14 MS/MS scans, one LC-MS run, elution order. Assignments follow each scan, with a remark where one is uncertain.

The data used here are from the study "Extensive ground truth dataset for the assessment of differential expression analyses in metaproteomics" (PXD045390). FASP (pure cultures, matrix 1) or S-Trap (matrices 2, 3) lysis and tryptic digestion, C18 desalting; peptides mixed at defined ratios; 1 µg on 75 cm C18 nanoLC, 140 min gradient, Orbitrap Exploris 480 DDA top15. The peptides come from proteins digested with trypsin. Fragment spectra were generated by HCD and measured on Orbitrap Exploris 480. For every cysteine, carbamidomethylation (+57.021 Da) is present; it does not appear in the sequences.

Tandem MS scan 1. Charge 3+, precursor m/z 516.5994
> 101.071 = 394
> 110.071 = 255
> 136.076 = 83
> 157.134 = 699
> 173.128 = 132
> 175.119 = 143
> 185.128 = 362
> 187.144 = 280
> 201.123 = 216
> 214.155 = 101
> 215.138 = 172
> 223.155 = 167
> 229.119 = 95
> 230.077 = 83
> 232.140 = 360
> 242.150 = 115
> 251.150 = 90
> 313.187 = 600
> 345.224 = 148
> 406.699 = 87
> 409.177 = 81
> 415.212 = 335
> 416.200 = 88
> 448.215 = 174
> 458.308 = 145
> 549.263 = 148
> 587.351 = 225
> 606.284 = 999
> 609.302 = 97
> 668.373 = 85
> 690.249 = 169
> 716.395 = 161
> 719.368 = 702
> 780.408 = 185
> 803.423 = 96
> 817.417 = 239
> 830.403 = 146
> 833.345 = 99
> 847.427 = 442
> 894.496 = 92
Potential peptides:
1) RTIEPAAAEYAAER (confidence 0.60)
Measured neutral mass: 1546.776 Da
Annotation:
- 136.076: imm. Y
- 175.119: y(1)
- 609.302: y(5)
- 668.373: b(6)
Probably co-isolated: AIQLGTTDGR, 2+, precursor 516.28. Ions: b(2) 185.128, y(2) 232.140, b(3) 313.187, y(4) 448.215, y(5) 549.263, y(6) 606.284, y(7) 719.368, y(8) 847.427

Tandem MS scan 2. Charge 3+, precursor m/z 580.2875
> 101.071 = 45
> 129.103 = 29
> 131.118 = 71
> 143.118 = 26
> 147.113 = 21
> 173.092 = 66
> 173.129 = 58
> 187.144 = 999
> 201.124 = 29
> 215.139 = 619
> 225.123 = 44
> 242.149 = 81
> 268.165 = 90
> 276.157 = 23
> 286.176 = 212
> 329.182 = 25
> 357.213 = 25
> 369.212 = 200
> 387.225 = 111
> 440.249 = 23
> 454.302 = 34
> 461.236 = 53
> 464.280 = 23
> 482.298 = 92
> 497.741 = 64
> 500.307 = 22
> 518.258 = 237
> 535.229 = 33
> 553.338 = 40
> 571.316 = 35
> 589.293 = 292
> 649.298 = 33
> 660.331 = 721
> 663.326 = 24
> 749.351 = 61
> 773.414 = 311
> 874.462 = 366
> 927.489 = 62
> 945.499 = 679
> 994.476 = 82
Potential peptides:
1) IQSISTDPAYKAECR (confidence 0.90)
Measured neutral mass: 1737.841 Da
Annotation:
- 101.071: imm. Q
- 225.123: b(2)-NH3
- 242.149: b(2)
- 329.182: b(3)
- 497.741: y(8)++
- 535.229: y(4)
- 649.298: y(11)++
- 663.326: y(5)
- 749.351: y(13)++
- 994.476: y(8)
Probably co-isolated: TLATIAAGGQEK, 2+, precursor 580.32. Ions: y(1) 147.113, b(2) 215.139, y(2) 276.157, b(3) 286.176, b(4) 387.225, y(4) 461.236, b(5) 500.307, y(5) 518.258, y(6) 589.293, y(7) 660.331, y(8) 773.414, y(9) 874.462, y(10) 945.499

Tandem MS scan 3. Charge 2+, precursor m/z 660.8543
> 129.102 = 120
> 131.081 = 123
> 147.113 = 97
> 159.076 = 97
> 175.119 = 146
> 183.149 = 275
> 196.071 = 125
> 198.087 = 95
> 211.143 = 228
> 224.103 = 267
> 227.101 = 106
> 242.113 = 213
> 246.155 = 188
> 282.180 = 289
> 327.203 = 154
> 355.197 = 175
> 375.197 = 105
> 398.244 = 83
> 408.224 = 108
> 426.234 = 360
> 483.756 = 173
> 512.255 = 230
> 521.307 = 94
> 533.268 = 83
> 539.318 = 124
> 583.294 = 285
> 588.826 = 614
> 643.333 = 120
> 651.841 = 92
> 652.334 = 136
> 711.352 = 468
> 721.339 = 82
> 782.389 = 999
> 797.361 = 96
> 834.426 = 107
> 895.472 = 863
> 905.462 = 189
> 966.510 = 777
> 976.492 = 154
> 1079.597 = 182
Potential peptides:
1) GSPLALAQAHEAR (confidence 0.99)
Measured neutral mass: 1319.694 Da
Annotation:
- 175.119: y(1)
- 183.149: int(PL-CO)
- 211.143: int(PL)
- 224.103: b(3)-H2O
- 242.113: b(3)
- 246.155: y(2)
- 282.180: int(PLA)
- 327.203: a(4)
- 355.197: b(4)
- 375.197: y(3)
- 408.224: b(5)-H2O
- 426.234: b(5)
- 483.756: y(9)++
- 512.255: y(4)
- 521.307: b(6)-H2O
- 539.318: b(6)
- 583.294: y(5)
- 588.826: y(11)++
- 652.334: p-NH3++
- 711.352: y(6)
- 782.389: y(7)
- 895.472: y(8)
- 966.510: y(9)
- 1079.597: y(10)

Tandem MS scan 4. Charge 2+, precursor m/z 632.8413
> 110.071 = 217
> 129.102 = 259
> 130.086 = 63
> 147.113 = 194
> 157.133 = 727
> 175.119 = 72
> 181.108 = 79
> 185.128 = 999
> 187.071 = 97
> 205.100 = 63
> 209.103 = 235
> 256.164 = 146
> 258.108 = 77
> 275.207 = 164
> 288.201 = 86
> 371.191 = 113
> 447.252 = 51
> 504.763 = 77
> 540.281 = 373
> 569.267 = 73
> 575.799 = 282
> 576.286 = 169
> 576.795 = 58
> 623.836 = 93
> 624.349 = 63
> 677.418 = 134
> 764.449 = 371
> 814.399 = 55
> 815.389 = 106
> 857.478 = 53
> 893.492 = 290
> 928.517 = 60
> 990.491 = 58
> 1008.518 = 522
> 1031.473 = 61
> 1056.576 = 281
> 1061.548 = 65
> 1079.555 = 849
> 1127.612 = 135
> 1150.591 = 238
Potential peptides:
1) HAGAADAAGLAIAR (confidence 0.90)
Measured neutral mass: 1263.668 Da
Annotation:
- 110.071: imm. H
- 175.119: y(1)
- 181.108: a(2)
- 209.103: b(2)
- 623.836: p-H2O++
- 857.478: y(9)
- 928.517: y(10)
- 1056.576: y(12)
- 1127.612: y(13)

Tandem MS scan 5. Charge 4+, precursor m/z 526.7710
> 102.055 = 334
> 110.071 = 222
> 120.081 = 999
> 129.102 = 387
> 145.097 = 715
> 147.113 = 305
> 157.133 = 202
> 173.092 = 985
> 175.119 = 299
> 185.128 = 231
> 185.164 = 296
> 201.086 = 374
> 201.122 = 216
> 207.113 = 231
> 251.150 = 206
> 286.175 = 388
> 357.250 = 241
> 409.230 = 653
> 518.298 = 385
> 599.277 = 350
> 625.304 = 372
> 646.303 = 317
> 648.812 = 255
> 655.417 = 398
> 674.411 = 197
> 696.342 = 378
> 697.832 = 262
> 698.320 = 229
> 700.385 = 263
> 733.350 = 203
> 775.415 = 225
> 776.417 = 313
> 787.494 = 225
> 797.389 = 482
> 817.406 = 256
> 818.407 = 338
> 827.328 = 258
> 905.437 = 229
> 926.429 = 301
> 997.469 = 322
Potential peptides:
1) VTKEELLAEEEGEAKAETK (confidence 0.90)
Measured neutral mass: 2103.055 Da
Annotation:
- 102.055: imm. E
- 129.102: y(1)-H2O
- 147.113: y(1)
- 201.122: b(2)
- 646.303: y(12)++
- 700.385: b(6)
- 776.417: y(7)

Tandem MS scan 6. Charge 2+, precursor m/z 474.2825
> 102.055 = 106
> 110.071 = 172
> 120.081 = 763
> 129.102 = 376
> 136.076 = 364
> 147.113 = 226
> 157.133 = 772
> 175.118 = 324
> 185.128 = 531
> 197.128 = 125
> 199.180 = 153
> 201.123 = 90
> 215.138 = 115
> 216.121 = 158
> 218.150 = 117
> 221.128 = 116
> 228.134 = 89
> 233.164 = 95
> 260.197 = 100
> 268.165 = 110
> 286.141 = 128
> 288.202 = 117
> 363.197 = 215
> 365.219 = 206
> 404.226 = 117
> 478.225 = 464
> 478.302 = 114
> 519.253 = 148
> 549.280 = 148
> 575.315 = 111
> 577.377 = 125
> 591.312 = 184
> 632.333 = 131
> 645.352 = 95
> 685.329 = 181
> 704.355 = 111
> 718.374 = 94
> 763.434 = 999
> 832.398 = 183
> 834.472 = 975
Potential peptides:
1) IAGEVLFAK (confidence 0.99)
Measured neutral mass: 946.550 Da
Annotation:
- 102.055: imm. E
- 120.081: imm. F
- 129.102: y(1)-H2O
- 147.113: y(1)
- 157.133: a(2)
- 185.128: b(2)
- 201.123: y(2)-NH3
- 218.150: y(2)
- 286.141: int(GEV)
- 365.219: y(3)
- 478.302: y(4)
- 763.434: y(7)
- 834.472: y(8)

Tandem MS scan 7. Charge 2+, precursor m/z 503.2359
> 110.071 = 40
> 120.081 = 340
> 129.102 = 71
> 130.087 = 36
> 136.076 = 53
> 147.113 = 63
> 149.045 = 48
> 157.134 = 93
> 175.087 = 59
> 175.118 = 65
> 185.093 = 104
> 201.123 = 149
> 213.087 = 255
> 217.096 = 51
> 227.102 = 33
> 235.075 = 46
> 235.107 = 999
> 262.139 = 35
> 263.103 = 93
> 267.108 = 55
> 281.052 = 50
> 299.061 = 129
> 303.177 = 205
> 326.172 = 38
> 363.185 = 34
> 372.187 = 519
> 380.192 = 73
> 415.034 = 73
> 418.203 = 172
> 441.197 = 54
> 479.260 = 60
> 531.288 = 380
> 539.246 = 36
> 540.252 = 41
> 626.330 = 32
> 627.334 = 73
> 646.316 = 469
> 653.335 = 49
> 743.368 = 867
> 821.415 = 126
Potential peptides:
1) DFPDLDAGR (confidence 0.65)
2) DFPDIDAGR (confidence 0.30)
These differ only by I and L, which have the same mass.
Measured neutral mass: 1004.457 Da
Annotation (top candidate):
- 120.081: imm. F
- 175.118: y(1)
- 185.093: int(PD-CO)
- 213.087: int(PD)
- 235.107: a(2)
- 263.103: b(2)
- 303.177: y(3)
- 326.172: int(PDL)
- 363.185: y(7)-H2O++
- 372.187: y(7)++
- 418.203: y(4)
- 441.197: int(PDLD)
- 531.288: y(5)
- 646.316: y(6)
- 743.368: y(7)
Probably co-isolated: EHIVFPEINYDK, 3+, precursor 501.92. Ions: y(1) 147.113, y(2) 262.139, b(2) 267.108, b(3) 380.192, b(4) 479.260, y(4) 539.246, b(5) 626.330

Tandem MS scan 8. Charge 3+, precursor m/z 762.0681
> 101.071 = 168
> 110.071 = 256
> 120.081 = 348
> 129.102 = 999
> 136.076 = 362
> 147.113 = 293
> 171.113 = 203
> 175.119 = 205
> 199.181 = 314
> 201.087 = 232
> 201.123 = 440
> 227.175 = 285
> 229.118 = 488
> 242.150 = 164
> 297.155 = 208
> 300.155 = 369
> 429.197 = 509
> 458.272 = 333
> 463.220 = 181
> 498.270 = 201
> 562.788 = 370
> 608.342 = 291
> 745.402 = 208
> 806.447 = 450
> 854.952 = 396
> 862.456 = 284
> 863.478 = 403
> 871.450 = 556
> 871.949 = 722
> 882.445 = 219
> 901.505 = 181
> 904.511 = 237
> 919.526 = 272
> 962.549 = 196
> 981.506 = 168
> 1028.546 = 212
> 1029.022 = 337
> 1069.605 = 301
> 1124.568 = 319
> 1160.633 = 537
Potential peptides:
1) KVLSDMAIHEPEAFGALVSAAK (confidence 0.90)
Measured neutral mass: 2283.182 Da
Annotation:
- 110.071: imm. H
- 120.081: imm. F
- 129.102: y(1)-H2O
- 147.113: y(1)
- 201.123: y(2)-NH3
- 242.150: int(GAL)
- 498.270: b(9)++
- 562.788: b(10)++
- 862.456: y(17)-H2O++
- 871.450: y(17)++
- 871.949: y(17)++ isotope
- 1029.022: y(20)++
- 1124.568: b(10)
- 1160.633: y(12)

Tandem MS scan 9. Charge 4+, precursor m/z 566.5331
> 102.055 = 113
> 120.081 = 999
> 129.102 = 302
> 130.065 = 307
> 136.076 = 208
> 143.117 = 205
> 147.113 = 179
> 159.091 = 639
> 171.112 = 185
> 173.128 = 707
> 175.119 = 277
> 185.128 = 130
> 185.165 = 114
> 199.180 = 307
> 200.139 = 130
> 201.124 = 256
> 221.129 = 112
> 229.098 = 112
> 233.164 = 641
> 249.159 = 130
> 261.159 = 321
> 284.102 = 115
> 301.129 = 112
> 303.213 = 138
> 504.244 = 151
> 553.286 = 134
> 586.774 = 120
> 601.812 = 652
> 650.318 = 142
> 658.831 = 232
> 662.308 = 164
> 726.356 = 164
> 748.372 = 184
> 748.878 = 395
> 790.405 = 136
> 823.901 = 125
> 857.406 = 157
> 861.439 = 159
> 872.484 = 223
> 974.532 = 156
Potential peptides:
1) FLENLGSWNPMLAKDDEKR (confidence 0.99)
Measured neutral mass: 2262.103 Da
Annotation:
- 102.055: imm. E
- 120.081: imm. F
- 143.117: int(LG-CO)
- 159.091: imm. W
- 171.112: int(LG)
- 175.119: y(1)
- 185.128: int(LA)
- 200.139: int(AK)
- 229.098: int(PM)
- 233.164: a(2)
- 261.159: b(2)
- 301.129: int(WN)
- 303.213: y(2)
- 504.244: b(4)
- 553.286: y(9)++
- 601.812: y(10)++
- 650.318: y(11)-NH3++
- 658.831: y(11)++
- 662.308: y(5)
- 790.405: y(6)
- 823.901: y(14)++
- 861.439: y(7)
- 974.532: y(8)

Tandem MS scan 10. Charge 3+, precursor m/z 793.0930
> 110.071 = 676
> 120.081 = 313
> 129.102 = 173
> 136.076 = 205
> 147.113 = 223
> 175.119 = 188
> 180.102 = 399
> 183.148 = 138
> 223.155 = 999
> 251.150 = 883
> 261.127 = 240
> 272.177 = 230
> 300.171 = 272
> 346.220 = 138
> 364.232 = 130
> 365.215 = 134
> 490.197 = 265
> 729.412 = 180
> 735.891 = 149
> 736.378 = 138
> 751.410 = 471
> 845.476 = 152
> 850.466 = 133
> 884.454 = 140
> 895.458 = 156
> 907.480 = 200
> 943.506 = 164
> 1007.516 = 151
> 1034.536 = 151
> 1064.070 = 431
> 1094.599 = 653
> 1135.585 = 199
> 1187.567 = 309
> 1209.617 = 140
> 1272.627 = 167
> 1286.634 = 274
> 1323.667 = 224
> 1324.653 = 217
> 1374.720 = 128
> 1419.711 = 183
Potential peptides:
1) HIIEAPAIIFHSQQALQDAFK (confidence 0.99)
Measured neutral mass: 2376.257 Da
Annotation:
- 110.071: imm. H
- 120.081: imm. F
- 129.102: y(1)-H2O
- 147.113: y(1)
- 223.155: a(2)
- 251.150: b(2)
- 346.220: b(3)-H2O
- 364.232: b(3)
- 365.215: y(3)
- 729.412: b(13)++
- 845.476: b(8)
- 907.480: y(16)++
- 1007.516: y(18)++
- 1064.070: y(19)++
- 1135.585: y(10)
- 1272.627: y(11)
- 1419.711: y(12)

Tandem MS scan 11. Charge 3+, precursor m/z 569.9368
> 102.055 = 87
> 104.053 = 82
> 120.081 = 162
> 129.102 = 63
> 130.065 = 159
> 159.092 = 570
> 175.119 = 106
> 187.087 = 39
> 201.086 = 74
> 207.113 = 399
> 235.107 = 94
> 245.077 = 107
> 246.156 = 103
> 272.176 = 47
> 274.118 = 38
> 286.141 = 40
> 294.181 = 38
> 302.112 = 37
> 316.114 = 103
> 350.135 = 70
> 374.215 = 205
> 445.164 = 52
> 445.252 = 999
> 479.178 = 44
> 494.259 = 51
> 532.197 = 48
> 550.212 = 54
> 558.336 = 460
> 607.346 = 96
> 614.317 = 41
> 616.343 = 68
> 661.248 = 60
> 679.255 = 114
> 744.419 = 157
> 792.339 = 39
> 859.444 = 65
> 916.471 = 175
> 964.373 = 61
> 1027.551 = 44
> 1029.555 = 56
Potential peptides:
1) SFDEAELGDWLAQAR (confidence 0.99)
Measured neutral mass: 1706.789 Da
Annotation:
- 102.055: imm. E
- 120.081: imm. F
- 159.092: imm. W
- 175.119: y(1)
- 201.086: int(EA)
- 207.113: a(2)
- 235.107: b(2)
- 245.077: int(DE)
- 246.156: y(2)
- 274.118: int(DW-CO)
- 286.141: int(LGD)
- 302.112: int(DW)
- 316.114: int(DEA)
- 350.135: b(3)
- 374.215: y(3)
- 445.252: y(4)
- 479.178: b(4)
- 532.197: b(5)-H2O
- 550.212: b(5)
- 558.336: y(5)
- 661.248: b(6)-H2O
- 679.255: b(6)
- 744.419: y(6)
- 792.339: b(7)
- 859.444: y(7)
- 916.471: y(8)
- 1029.555: y(9)

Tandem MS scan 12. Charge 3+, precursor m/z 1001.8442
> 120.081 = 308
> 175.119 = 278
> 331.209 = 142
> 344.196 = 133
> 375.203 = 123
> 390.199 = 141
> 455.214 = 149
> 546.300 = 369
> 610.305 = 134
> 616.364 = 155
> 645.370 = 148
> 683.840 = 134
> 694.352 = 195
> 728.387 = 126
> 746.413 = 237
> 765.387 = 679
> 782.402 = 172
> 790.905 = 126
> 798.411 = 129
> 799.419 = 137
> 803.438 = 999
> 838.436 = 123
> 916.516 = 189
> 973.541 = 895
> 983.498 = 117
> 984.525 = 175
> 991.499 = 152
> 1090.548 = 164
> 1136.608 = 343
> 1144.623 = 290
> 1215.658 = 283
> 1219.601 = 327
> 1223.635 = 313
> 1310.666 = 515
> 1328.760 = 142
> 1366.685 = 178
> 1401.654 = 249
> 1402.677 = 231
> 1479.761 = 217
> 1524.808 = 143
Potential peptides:
1) ALHDSGLAPEVEFITLSSYGIGTVSQGVR (confidence 0.90)
Measured neutral mass: 3002.511 Da
Annotation:
- 120.081: imm. F
- 175.119: y(1)
- 331.209: y(3)
- 455.214: int(PEVE)
- 546.300: y(5)
- 610.305: b(12)++
- 645.370: y(6)
- 683.840: b(13)++
- 694.352: b(7)
- 746.413: y(7)
- 765.387: b(8)
- 790.905: b(15)++
- 803.438: y(8)
- 838.436: b(16)-H2O++
- 916.516: y(9)
- 973.541: y(10)
- 991.499: b(10)
- 1090.548: b(11)
- 1136.608: y(11)
- 1219.601: b(12)
- 1223.635: y(12)
- 1310.666: y(13)
- 1366.685: b(13)
- 1479.761: b(14)
- 1524.808: y(15)

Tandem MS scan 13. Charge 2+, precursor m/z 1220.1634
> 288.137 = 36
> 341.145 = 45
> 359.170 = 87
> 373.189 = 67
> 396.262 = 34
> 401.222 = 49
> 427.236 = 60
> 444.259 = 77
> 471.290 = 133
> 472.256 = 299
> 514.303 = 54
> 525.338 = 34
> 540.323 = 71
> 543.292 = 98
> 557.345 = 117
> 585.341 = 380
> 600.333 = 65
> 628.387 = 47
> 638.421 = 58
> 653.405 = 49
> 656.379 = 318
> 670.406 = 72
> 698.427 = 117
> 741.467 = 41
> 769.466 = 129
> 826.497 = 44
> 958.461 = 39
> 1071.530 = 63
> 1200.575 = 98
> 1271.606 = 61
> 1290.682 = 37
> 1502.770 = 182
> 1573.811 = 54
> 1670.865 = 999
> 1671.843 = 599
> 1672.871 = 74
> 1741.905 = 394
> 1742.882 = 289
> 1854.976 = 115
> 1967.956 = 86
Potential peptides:
1) LAGMVLIAPAPDFTSELIEPNLK (confidence 0.99)
Measured neutral mass: 2438.312 Da
Annotation:
- 288.137: int(GMV)
- 341.145: int(EPN)
- 373.189: b(4)
- 401.222: int(GMVL)
- 471.290: y(4)
- 472.256: b(5)
- 557.345: a(6)
- 585.341: b(6)
- 600.333: y(5)
- 698.427: b(7)
- 741.467: a(8)
- 769.466: b(8)
- 826.497: y(7)
- 1290.682: y(11)
- 1502.770: y(13)
- 1573.811: y(14)
- 1670.865: y(15)
- 1741.905: y(16)
- 1854.976: y(17)

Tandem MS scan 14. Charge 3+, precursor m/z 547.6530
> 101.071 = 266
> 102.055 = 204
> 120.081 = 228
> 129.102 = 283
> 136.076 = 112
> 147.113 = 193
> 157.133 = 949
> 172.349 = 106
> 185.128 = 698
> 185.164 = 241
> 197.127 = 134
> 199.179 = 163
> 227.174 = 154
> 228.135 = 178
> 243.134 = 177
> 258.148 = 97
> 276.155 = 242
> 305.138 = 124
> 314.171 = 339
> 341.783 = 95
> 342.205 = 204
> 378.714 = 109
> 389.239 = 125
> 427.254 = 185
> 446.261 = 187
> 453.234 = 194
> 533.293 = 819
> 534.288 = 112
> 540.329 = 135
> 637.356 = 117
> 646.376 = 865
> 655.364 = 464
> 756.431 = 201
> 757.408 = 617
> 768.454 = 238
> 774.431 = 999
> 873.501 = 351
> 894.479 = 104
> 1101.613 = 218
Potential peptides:
1) ALELLDLVQLSGLEK (confidence 0.99)
Measured neutral mass: 1639.937 Da
Annotation:
- 101.071: imm. Q
- 102.055: imm. E
- 129.102: y(1)-H2O
- 147.113: y(1)
- 157.133: a(2)
- 185.128: b(2)
- 199.179: int(LL-CO)
- 227.174: int(LL)
- 228.135: int(VQ)
- 243.134: int(LE)
- 258.148: y(2)-H2O
- 276.155: y(2)
- 314.171: b(3)
- 378.714: y(7)-H2O++
- 389.239: y(3)
- 427.254: b(4)
- 446.261: y(4)
- 533.293: y(5)
- 637.356: b(6)-H2O
- 646.376: y(6)
- 655.364: b(6)
- 756.431: y(7)-H2O
- 757.408: y(7)-NH3
- 768.454: b(7)
- 774.431: y(7)
- 873.501: y(8)
- 1101.613: y(10)